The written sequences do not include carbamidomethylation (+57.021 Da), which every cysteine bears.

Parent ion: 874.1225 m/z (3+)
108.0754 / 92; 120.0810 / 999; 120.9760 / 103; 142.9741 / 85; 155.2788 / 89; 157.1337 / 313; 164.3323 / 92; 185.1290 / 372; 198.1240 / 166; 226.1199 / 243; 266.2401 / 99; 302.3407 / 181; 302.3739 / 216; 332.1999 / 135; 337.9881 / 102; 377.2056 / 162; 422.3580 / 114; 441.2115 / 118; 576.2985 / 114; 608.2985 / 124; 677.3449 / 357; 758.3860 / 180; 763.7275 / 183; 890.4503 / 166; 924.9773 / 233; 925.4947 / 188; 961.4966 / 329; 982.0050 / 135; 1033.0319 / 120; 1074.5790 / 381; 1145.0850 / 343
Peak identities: 377.2056 = y3+ +TEK | 576.2985 = y5+ +QA | 677.3449 = y6+ +T | 890.4503 = y8+ +NV | 961.4966 = y9+ +A | 1074.5790 = y10+ +L | 924.9773 = y17++ | 982.0050 = y18++ +N | 1145.0850 = y21++ +PQT | 763.7275 = y21+++ | 185.1290 = b2+ +AL | 332.1999 = b3+ +F | 157.1337 = a2+ | 198.1240 = internal PQ-CO | 226.1199 = internal PQ | 441.2115 = internal PQTN | 120.0810 = imm F
Possible identities:
* ALFPQTNPANHQQVLANVTQATEK, highly likely
Modifications: none | Elemental formula: C114H182N34O37 | Theoretical neutral mass: 2619.3405 Da | Precursor error: +2.0 ppm | Intensity explained: 73% | Protein match: Delta-1-pyrroline-5-carboxylate dehydrogenase, mitochondrial (PUT2, P07275) | Residues: 77-100 | Protein's organism: Saccharomyces cerevisiae | Observed mass: 2619.346 Da

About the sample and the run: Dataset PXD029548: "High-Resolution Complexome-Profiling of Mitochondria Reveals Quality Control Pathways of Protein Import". In terms of species, the sample is from Saccharomyces cerevisiae. Complexome profiling of yeast mitochondria: digitonin-solubilised mitochondrial protein assemblies were separated by blue native gel electrophoresis, the gel lane was cryo-sliced into 0.3 mm slices and each slice was analysed by quantitative LC-MS to build abundance-mass profiles for the mitochondrial proteome. The profiles were used to find assemblies and quality-control factors at the protein import gate. The sample: material: isolated mitochondria; extract: digitonin-solubilised protein complexes, blue native gel slice; fraction: gel slice 113. Protein digestion was performed with trypsin. Instrument used: Orbitrap Exploris 480.